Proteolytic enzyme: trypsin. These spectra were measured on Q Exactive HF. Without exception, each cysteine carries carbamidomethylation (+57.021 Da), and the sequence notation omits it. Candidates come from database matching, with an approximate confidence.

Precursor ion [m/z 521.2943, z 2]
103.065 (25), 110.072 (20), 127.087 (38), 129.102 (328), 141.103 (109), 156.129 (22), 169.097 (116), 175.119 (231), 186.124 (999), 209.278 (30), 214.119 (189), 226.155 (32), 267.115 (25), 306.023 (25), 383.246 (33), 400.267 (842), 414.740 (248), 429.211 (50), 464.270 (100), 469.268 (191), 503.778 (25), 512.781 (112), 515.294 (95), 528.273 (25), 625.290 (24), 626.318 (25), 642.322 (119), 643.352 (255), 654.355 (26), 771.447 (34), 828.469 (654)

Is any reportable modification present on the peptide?
Modifications to report: none.

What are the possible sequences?
NVGKQDPKR
Assignment confidence: 0.99

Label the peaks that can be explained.
175.119 is y1, 186.124 is a2, 214.119 is b2, 226.155 is internal PK, 400.267 is y3, 414.740 is y7(2+), 429.211 is internal GKQD, 464.270 is y8(2+), 512.781 is prec-17(2+), 515.294 is y4, 625.290 is b6-17, 642.322 is b6, 643.352 is y5, 771.447 is y6, 828.469 is y7

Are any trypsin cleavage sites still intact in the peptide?
The chain stayed uncut after K4 and K8, which makes 2.

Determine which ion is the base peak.
For m/z 186.124, the assignment is a2: the first 2 residues (NV), charge 1+, minus CO.

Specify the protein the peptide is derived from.
26S proteasome non-ATPase regulatory subunit 14 (PSMD14, O00487), residues 274 to 282.